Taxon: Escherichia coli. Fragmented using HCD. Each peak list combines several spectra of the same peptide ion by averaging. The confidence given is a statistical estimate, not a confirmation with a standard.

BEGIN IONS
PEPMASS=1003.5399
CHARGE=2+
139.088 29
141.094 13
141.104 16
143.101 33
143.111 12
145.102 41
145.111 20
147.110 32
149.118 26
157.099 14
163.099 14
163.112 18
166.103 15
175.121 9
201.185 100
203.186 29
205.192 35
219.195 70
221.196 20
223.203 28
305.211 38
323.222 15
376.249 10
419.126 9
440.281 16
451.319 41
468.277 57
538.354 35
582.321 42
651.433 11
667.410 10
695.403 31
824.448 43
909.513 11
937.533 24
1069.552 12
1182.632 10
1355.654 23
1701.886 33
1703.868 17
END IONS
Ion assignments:
ion	m/z
y1 +K(itraq8)	451.319
y2 +S	538.354
y3 +I	651.433
y5 +EE	909.513
y6 +C(cam)	1069.552
y7 +L	1182.632
b1 +(itraq8)-Y	468.277
b2 +N	582.321
b3 +L	695.403
b4 +E	824.448
b5 +L	937.533
b8 +C(cam)EE	1355.654
a1	440.281
a3	667.410
internal C(cam)EE	419.126
tag ion	305.211
What it could be: {"(itraq8)-YNLELC(cam)EEISK(itraq8)": 0.99}
PTMs: an iTRAQ 8-plex tag on the N-terminus, carbamidomethylation on C6 and an iTRAQ 8-plex tag on K11
Chemical formula: C74[13C]14H144N20[15N]2O28S
Intensity explained: 39%
Protein match: Inducible lysine decarboxylase (cadA, P0A9H3)
Taxon: Escherichia coli
Residues the ladder does not order: none